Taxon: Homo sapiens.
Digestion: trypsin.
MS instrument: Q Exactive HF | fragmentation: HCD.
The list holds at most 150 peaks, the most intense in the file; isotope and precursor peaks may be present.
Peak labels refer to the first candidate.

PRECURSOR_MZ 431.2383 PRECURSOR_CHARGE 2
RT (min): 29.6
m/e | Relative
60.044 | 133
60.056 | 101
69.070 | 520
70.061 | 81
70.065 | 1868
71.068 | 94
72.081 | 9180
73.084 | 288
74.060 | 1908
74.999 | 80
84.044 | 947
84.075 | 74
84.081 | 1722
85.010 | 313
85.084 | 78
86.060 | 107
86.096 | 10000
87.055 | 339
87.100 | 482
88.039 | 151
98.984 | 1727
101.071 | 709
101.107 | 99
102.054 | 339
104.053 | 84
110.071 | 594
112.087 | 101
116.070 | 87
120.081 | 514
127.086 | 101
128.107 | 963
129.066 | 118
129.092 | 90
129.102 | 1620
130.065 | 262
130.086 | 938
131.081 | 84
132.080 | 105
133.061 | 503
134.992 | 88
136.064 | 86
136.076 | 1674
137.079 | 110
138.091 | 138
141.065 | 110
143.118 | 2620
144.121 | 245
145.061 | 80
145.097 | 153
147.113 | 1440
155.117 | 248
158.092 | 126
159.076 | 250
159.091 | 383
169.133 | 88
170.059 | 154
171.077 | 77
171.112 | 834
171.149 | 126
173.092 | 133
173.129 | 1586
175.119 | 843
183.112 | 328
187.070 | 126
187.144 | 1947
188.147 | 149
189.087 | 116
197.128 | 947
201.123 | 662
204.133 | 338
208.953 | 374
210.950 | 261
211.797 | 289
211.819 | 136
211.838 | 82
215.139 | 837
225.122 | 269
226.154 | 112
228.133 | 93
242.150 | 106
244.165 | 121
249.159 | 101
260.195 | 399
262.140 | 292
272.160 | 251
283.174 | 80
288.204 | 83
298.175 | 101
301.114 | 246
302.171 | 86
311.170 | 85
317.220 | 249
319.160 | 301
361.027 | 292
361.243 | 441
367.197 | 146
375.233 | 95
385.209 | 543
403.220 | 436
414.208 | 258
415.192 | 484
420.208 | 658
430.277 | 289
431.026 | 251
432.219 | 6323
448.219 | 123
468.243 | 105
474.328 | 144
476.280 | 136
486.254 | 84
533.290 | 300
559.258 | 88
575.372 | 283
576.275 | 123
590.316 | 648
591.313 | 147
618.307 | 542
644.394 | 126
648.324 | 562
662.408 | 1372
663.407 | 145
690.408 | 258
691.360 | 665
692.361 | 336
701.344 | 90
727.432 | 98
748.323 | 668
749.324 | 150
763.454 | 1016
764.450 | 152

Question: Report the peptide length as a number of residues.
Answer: A total of 9 residues.

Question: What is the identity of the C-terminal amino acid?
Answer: That is lysine (K).

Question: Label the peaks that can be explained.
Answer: T immonium = 74.060, K-NH3 immonium = 84.081, K-NH3 immonium M+1 = 85.084, L/I immonium = 86.096, L/I immonium M+1 = 87.100, D immonium = 88.039, K immonium = 101.107, y1-H2O+ = 129.102, y1-NH3+ = 130.086, a2+ = 143.118, a2+ M+1 = 144.121, y1+ = 147.113, b2+ = 171.112, a3+ = 244.165, y2+ = 262.140, b3+ = 272.160, b4-H2O+ = 311.170, y3+ = 319.160, y4+ = 420.208, y5+ = 533.290, y6+ = 590.316, y7+ = 691.360, y7+ M+1 = 692.361

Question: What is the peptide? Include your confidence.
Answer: GLTGLTGDK (0.99)

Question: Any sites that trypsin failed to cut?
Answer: No, none.